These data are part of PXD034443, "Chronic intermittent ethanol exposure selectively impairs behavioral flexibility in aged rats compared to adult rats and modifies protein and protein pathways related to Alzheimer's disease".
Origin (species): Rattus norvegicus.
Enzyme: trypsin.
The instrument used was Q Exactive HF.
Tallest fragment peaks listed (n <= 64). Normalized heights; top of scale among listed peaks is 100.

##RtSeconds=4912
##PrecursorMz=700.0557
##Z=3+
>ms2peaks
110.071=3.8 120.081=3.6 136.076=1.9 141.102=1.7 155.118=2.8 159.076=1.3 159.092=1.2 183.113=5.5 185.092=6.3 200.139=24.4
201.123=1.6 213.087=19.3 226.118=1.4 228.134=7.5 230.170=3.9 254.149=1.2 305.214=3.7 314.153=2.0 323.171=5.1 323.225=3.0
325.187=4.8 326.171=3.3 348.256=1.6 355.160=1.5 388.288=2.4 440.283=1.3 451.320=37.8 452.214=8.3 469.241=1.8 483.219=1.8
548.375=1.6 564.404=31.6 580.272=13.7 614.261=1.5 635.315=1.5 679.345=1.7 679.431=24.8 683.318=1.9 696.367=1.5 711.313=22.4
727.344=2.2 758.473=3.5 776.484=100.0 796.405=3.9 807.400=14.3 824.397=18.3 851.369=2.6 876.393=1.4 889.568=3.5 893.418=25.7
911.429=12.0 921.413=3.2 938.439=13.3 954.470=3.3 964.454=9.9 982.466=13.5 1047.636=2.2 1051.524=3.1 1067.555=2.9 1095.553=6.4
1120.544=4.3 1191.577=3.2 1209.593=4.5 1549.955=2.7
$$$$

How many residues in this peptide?
It has 16 residues.

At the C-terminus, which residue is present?
Lysine, K.

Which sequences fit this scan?
NLPPQEQMISALPDIK[TMTpro]
Estimated confidence: 99%
Other possibilities: none

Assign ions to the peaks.
internal-SA 159.076
internal-IS-H2O 183.113
internal-PD-CO 185.092
a(2) 200.139
internal-IS 201.123
internal-PD 213.087
internal-PQ 226.118
b(2) 228.134
cleaved tag 305.214
internal-PPQ 323.171
b(3) 325.187
internal-LPD 326.171
internal-PQE 355.160
y(1) 451.320
internal-PPQE 452.214
internal-PQEQ 483.219
y(2) 564.404
internal-PPQEQ 580.272
internal-PQEQM 614.261
b(6) 679.345
y(3) 679.431
internal-PPQEQM 711.313
internal-PQEQMI 727.344
y(4)-H2O 758.473
y(4) 776.484
b(7) 807.400
y(5) 889.568
b(8)-NH3 921.413
b(8) 938.439
y(7) 1047.636
b(9) 1051.524
b(10)-H2O 1120.544
b(11)-H2O 1191.577
b(11) 1209.593

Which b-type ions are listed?
b2, b3, b6, b7, b8, b9 and b11.

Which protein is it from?
Protein phosphatase 1G (Ppm1g, F1LNI5), residues 407 to 422.

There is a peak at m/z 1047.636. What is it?
m/z: 1047.636 | Ion: y(7) | Description: the last 7 residues (SALPDIK), charge 1+

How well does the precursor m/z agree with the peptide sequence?
Calculation gives m/z 700.0561, hence an error of -0.6 ppm.